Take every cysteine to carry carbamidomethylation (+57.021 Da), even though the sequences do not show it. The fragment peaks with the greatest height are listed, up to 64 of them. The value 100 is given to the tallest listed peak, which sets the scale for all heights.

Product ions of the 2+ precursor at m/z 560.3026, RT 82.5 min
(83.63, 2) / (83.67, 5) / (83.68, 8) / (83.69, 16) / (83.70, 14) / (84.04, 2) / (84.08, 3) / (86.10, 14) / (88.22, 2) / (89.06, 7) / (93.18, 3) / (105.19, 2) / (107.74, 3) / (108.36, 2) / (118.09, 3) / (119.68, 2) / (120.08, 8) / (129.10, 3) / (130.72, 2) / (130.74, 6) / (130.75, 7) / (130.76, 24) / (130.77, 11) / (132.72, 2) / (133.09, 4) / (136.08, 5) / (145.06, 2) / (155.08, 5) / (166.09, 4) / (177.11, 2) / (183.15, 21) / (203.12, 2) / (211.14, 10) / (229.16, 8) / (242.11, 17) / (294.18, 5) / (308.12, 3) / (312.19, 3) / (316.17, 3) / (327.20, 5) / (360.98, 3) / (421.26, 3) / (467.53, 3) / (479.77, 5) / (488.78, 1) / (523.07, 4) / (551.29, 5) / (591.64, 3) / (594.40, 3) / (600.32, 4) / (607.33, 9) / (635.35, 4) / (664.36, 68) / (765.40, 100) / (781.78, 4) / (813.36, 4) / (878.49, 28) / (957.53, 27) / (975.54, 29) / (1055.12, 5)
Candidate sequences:
1) SGPLTGWRVF: very high, 99%
PTMs: none
Chemical formula: C53H78N14O13
Backbone bonds with an ion: 7 of 9
Source protein: Vesicular integral-membrane protein VIP36 (LMAN2, Q12907)
Neutral mass: 1118.591 Da
Residues whose order the peaks leave open: S1-G2, R8-V9
Identified fragments: 86.10 immonium L/I, 120.08 immonium F, 145.06 b2, 155.08 int. GP, 166.09 y1, 183.15 int. PL-CO, 211.14 int. PL, 242.11 b3, 294.18 int. PLT-H2O, 312.19 int. PLT, 421.26 y3, 551.29 prec-H2O^2, 607.33 y4, 664.36 y5, 765.40 y6, 878.49 y7, 957.53 y8-H2O, 975.54 y8

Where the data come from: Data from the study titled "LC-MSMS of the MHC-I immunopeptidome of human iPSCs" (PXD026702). Sample: Homo sapiens. The study profiles MHC class I-presented peptides of human induced pluripotent stem cells to find pluripotency-associated peptides that could serve as shared tumor-specific antigens. Three iPSC lines were analysed either untreated or after interferon gamma treatment to raise MHC-I levels, each in two technical injections. No protease was used to prepare these peptides. Instrument for these spectra: Q Exactive HF.